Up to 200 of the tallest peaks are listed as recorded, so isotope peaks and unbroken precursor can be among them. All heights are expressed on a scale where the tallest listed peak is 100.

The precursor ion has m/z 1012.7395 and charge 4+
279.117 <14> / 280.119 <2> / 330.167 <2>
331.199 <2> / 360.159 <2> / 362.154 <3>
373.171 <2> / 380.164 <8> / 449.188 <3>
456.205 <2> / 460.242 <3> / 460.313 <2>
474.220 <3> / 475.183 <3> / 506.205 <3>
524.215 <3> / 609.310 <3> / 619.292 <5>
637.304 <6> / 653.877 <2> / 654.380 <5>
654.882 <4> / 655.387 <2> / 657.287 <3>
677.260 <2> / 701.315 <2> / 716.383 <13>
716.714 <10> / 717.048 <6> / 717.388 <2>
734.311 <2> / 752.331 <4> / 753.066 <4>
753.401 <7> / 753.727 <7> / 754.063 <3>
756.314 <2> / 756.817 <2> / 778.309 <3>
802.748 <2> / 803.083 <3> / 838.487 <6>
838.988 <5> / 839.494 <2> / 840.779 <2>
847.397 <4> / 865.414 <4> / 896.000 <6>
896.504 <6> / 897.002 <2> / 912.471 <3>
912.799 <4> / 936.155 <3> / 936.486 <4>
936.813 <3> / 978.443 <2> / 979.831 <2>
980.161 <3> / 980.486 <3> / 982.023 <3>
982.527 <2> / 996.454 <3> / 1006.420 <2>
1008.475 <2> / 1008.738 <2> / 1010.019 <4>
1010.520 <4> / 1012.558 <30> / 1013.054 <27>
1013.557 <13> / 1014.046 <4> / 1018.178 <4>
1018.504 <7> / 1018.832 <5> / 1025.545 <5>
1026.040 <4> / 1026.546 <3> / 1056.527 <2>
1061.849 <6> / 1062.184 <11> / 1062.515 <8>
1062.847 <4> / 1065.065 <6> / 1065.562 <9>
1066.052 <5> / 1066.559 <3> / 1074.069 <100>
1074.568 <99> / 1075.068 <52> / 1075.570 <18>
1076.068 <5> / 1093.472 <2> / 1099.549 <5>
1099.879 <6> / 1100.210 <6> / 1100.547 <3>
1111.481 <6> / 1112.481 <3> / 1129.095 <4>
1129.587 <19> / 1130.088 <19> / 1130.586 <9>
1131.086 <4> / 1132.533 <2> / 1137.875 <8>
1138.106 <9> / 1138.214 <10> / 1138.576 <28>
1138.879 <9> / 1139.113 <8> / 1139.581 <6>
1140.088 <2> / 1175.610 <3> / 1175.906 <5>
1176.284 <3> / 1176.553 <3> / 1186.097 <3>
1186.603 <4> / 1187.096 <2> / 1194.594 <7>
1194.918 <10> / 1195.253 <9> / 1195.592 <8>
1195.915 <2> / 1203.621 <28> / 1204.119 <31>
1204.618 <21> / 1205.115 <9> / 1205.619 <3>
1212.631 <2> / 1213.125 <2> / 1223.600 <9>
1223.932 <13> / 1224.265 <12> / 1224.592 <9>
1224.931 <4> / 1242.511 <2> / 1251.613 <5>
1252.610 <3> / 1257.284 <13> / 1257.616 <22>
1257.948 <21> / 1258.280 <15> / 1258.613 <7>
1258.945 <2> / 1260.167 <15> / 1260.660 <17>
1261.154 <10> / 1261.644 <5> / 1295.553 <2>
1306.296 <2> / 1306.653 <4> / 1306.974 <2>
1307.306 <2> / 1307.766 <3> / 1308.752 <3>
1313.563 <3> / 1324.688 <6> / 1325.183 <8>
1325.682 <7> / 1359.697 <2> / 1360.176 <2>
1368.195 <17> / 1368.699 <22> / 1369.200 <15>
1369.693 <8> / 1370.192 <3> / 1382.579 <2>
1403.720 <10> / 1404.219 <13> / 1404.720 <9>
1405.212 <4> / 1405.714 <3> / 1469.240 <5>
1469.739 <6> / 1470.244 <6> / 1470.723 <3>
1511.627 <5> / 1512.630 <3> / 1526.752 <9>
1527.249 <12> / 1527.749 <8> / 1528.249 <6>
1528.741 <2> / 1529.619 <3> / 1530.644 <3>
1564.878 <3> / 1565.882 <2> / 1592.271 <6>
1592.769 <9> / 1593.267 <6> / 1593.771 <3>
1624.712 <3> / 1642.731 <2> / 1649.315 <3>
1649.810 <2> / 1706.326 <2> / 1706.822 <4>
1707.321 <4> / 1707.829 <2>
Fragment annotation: 460.313 (y4) | 838.487 (y14++) | 896.000 (y15++ +D) | 982.023 (y17++ +GD) | 1025.545 (y18++ +S) | 1074.069 (y19++ +P) | 716.383 (y19+++) | 1138.106 (y20++ +Q) | 1203.621 (y21++ +M) | 802.748 (y21+++) | 1260.167 (y22++ +L) | 1324.688 (y23++ +E) | 1368.195 (y24++ +S) | 912.471 (y24+++) | 1403.720 (y25++ +A) | 936.155 (y25+++) | 1469.240 (y26++ +M) | 979.831 (y26+++) | 1526.752 (y27++ +D) | 1018.178 (y27+++) | 1592.271 (y28++ +M) | 1061.849 (y28+++) | 1099.549 (y29+++ +L) | 1706.326 (y30++ +D) | 1137.875 (y30+++) | 1194.594 (y32+++ +GI) | 1223.600 (y33+++ +S) | 1257.284 (y34+++ +T) | 1306.296 (y35+++ +F) | 279.117 (b2 +MF) | 380.164 (b3 +T) | 524.215 (b5 +SG) | 637.304 (b6 +I) | 752.331 (b7 +D) | 865.414 (b8 +L) | 996.454 (b9 +M) | 1111.481 (b10 +D) | 1242.511 (b11 +M) | 1313.563 (b12 +A) | 1529.619 (b14 +SE) | 1642.731 (b15 +L) | 1065.065 (y19-H2O++) | 1065.562 (y19-NH3++) | 1129.095 (y20-H2O++) | 1129.587 (y20-NH3++) | 1359.697 (y24-NH3++) | 362.154 (b3-H2O) | 449.188 (b4-H2O) | 506.205 (b5-H2O) | 619.292 (b6-H2O) | 734.311 (b7-H2O) | 847.397 (b8-H2O) | 978.443 (b9-H2O) | 1093.472 (b10-H2O) | 1295.553 (b12-H2O) | 1382.579 (b13-H2O) | 1511.627 (b14-H2O) | 1624.712 (b15-H2O) | 609.310 (a6) | 1008.475 (parent-NH3++++) | 330.167 (int(SEL)) | 360.159 (int(DLM)) | 373.171 (int(SGID)) | 475.183 (int(DLMD)) | 280.119 (b2 isotope) | 716.714 (y19+++ isotope) | 717.048 (y19+++ 2nd isotope) | 717.388 (y19+++ 3rd isotope) | 803.083 (y21+++ isotope) | 838.988 (y14++ isotope) | 839.494 (y14++ 2nd isotope) | 896.504 (y15++ isotope) | 897.002 (y15++ 2nd isotope) | 912.799 (y24+++ isotope) | 936.486 (y25+++ isotope) | 936.813 (y25+++ 2nd isotope) | 980.161 (y26+++ isotope) | 982.527 (y17++ isotope) | 1018.504 (y27+++ isotope) | 1018.832 (y27+++ 2nd isotope) | 1026.040 (y18++ isotope) | 1026.546 (y18++ 2nd isotope) | 1062.184 (y28+++ isotope) | 1062.515 (y28+++ 2nd isotope) | 1062.847 (y28+++ 3rd isotope) | 1074.568 (y19++ isotope) | 1075.068 (y19++ 2nd isotope) | 1075.570 (y19++ 3rd isotope) | 1099.879 (y29+++ isotope) | 1100.210 (y29+++ 2nd isotope) | 1100.547 (y29+++ 3rd isotope) | 1112.481 (b10 isotope) | 1130.088 (y20-NH3++ isotope) | 1130.586 (y20-NH3++ 2nd isotope) | 1131.086 (y20-NH3++ 3rd isotope) | 1138.214 (y30+++ isotope) | 1204.119 (y21++ isotope) | 1204.618 (y21++ 2nd isotope) | 1205.115 (y21++ 3rd isotope) | 1223.932 (y33+++ isotope) | 1224.265 (y33+++ 2nd isotope) | 1224.592 (y33+++ 3rd isotope) | 1257.616 (y34+++ isotope) | 1257.948 (y34+++ 2nd isotope) | 1258.280 (y34+++ 3rd isotope) | 1260.660 (y22++ isotope) | 1261.154 (y22++ 2nd isotope) | 1325.183 (y23++ isotope) | 1325.682 (y23++ 2nd isotope) | 1368.699 (y24++ isotope) | 1369.200 (y24++ 2nd isotope) | 1369.693 (y24++ 3rd isotope) | 1404.219 (y25++ isotope) | 1404.720 (y25++ 2nd isotope) | 1405.212 (y25++ 3rd isotope) | 1469.739 (y26++ isotope) | 1470.244 (y26++ 2nd isotope) | 1512.630 (b14-H2O isotope) | 1527.249 (y27++ isotope) | 1527.749 (y27++ 2nd isotope) | 1528.249 (y27++ 3rd isotope) | 1592.769 (y28++ isotope) | 1593.267 (y28++ 2nd isotope) | 1593.771 (y28++ 3rd isotope) | 1706.822 (y30++ isotope) | 1707.321 (y30++ 2nd isotope) | 1707.829 (y30++ 3rd isotope)
Possible sequences:
- MFTSGIDLMDMASELMQPSGDDAARIAWYLRDLISK | 99%
Mods: none
Formula: C176H279N45O56S4
Monoisotopic mass: 4046.9250 Da
Error: +1.0 ppm
Bonds covered: 22 of 35
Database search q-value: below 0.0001
Protein match: Delta(3,5)-Delta(2,4)-dienoyl-CoA isomerase, mitochondrial (Ech1, O35459)
Position in protein: 112-147

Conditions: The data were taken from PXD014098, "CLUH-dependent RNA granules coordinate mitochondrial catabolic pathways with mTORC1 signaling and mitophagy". The biological material was derived from Mus musculus. Proteins extracted in 4% SDS, acetone precipitated, reduced/alkylated, LysC/trypsin digested, SDB-RPS StageTip desalted; Easy nLC 1000 with 50 cm C18 column, 240 min gradient, Q Exactive Plus DDA top10 HCD; MaxQuant LFQ. The sample: material: primary hepatocytes; genotype: liver-specific Cluh knockout. Digestion enzyme: trypsin. Fragmentation was done with HCD.